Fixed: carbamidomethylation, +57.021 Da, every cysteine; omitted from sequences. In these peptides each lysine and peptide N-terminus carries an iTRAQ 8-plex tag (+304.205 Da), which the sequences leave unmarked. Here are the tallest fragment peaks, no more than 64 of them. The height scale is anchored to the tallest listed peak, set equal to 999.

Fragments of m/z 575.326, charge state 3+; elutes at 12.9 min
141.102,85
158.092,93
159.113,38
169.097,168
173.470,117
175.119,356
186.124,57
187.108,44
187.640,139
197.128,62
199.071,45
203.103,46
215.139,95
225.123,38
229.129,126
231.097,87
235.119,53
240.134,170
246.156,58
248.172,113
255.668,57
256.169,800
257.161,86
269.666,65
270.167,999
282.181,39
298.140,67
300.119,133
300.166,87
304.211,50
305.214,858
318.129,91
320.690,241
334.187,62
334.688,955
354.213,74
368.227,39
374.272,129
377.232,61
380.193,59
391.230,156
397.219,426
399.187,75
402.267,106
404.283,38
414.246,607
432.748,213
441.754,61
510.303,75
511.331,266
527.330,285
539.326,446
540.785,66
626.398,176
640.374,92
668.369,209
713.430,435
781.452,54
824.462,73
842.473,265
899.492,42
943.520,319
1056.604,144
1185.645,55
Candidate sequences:
  PHELTESVLPAAR | 99%
Calculated monoisotopic mass: 1722.9571 Da | Matched intensity: 80% | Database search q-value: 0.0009 | Protein's organism: Saccharomyces cerevisiae
Explained peaks:
141.10 → PA-28 internal
158.09 → y1-17
159.11 → SV-28 internal
169.10 → PA internal
175.12 → y1
187.11 → SV internal
197.13 → LT-18 internal
203.10 → TE-28 internal
215.14 → LT internal
229.13 → y2-17
231.10 → TE internal
240.13 → PAA internal
246.16 → y2
270.17 → b2(2+)
282.18 → LPA internal
300.12 → TES-18 internal
300.17 → y3-17
305.21 → cleaved tag
318.13 → TES internal
334.69 → b3(2+)
374.27 → a1
380.19 → HEL internal
391.23 → b4(2+)
397.22 → y4-17
402.27 → b1
414.25 → y4
432.75 → b5-18(2+)
441.75 → b5(2+)
510.30 → y5-17
511.33 → a2
527.33 → y5
539.33 → b2
540.79 → b7-18(2+)
626.40 → y6
640.37 → a3
668.37 → b3
713.43 → y7
781.45 → b4
824.46 → y8-18
842.47 → y8
943.52 → y9
1056.60 → y10
1185.65 → y11

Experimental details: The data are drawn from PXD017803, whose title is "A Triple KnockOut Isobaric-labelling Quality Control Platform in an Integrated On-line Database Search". The material is from Saccharomyces cerevisiae. Protease: trypsin. Fragmentation was carried out by HCD.